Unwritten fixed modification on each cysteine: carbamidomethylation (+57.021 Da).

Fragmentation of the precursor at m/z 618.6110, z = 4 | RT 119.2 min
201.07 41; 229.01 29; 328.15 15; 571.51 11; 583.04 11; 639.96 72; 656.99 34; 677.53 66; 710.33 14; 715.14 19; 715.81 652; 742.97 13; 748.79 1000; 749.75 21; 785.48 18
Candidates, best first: {"DLVDLLSLYKAVDKIGVNRVGIA": 0.60}
Assigned peaks: 785.48 = y8+, 715.81 = y20+++, 748.79 = y21+++, 229.01 = b2+, 328.15 = b3+, 201.07 = a2+

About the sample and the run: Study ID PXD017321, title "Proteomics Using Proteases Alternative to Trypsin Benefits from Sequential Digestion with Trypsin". Organism of origin: Schizosaccharomyces pombe OY26. Sample details: strain: oy26; material: whole cell lysate; extract: in-gel digest with AspN. The digest was prepared with Asp-N. Mass spectrometer LTQ Orbitrap Elite, fragmentation CID. Fragment masses are of low resolution, good to about 0.5 m/z.